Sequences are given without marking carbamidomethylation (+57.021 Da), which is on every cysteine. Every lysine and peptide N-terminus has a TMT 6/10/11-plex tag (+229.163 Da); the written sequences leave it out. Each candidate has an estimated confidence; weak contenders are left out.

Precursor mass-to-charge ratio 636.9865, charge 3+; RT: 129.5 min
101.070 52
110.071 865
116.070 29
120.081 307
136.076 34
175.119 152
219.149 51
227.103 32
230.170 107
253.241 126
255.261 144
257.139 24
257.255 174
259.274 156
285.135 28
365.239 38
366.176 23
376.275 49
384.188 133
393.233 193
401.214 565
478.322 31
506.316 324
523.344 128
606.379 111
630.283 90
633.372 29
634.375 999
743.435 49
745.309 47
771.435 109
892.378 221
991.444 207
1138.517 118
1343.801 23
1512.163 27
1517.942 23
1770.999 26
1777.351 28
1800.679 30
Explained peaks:
- 175.12: y1
- 401.21: y3
- 630.28: y5
- 745.31: y6
- 892.38: y7
- 991.44: y8
- 1138.52: y9
- 393.23: b1
- 506.32: b2
- 634.38: b3
- 771.44: b4
- 384.19: y3-NH3
- 365.24: a1
- 478.32: a2
- 606.38: a3
- 743.44: a4
- 227.10: PE internal
- 257.14: HF-CO internal
- 285.14: HF internal
- 101.07: imm Q
- 110.07: imm H
- 120.08: imm F
- 136.08: imm Y
- 230.17: whole tag
Interpretation: YLQHFVFDNDPER, firm, 99%
PTMs: only the fixed ones
Molecular formula: C85[13C]4H126N21[15N]O25
Calculated mass: 1907.9369 Da
Explained intensity: 82%
Protein: PNPLA domain-containing protein (MGAL_10B089083, A0A8B6FL44)
Location: 403-415
Protein's organism: Mytilus galloprovincialis
Measured neutral mass: 1907.938 Da

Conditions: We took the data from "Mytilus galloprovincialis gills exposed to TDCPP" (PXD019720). Organism(s): Mytilus galloprovincialis. Recorded for this sample: run type: fraction series; material: gills; mixed conditions: control, solvent control (acetone) and TDCPP 10 µg/L at 7 and 28 days; extract: high pH reversed-phase peptide fraction; fraction: fraction 4. Proteins were proteolysed with trypsin. Instrument of acquisition: LTQ Orbitrap Elite.